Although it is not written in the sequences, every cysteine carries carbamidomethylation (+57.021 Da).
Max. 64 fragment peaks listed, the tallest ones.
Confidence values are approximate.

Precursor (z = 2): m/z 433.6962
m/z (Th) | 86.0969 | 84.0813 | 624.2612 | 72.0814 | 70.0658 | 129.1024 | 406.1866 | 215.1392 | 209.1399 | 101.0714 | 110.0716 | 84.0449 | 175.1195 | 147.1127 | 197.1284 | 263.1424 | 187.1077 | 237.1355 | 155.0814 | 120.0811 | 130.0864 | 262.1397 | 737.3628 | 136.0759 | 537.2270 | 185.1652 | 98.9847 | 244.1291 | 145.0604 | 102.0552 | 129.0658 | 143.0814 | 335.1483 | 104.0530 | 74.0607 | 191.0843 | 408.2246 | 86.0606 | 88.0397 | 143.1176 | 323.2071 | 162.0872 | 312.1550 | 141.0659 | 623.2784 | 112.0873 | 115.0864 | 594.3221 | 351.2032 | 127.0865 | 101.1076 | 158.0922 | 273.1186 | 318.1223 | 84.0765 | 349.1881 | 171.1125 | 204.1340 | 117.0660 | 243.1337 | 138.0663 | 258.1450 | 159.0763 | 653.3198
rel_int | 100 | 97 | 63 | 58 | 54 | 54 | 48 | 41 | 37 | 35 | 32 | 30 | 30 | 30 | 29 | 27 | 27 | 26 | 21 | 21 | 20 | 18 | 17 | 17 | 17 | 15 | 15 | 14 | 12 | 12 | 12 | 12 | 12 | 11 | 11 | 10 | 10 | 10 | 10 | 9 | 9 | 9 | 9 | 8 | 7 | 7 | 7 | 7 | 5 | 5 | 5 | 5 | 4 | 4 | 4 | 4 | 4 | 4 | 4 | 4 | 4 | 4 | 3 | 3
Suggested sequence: ELSMACR
Probability correct: 98%
Modifications: only the fixed ones
Monoisotopic mass: 865.3786 Da
Matched intensity: 31%
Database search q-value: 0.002
Source protein: Multimerin-1 (Mmrn1, B2RPV6)
Organism: Mus musculus
Measured neutral mass: 865.378 Da
Order not shown by the fragments: E1-L2
Matched peaks:
m/z 175.12: y1
m/z 335.15: y2
m/z 406.19: y3
m/z 537.23: y4
m/z 624.26: y5
m/z 243.13: b2
m/z 158.09: y1-NH3
m/z 318.12: y2-NH3
m/z 312.16: b3-H2O
m/z 102.06: a1
m/z 215.14: a2
m/z 84.04: immonium E-H2O
m/z 86.10: immonium L/I
m/z 104.05: immonium M
m/z 112.09: immonium R-NH3

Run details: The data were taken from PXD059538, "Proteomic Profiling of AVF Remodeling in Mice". The sample was sourced from Mus musculus. Sample details: material: inferior vena cava tissue; time: postoperative day 7. The digesting enzyme was trypsin. Instrument used: Q Exactive HF.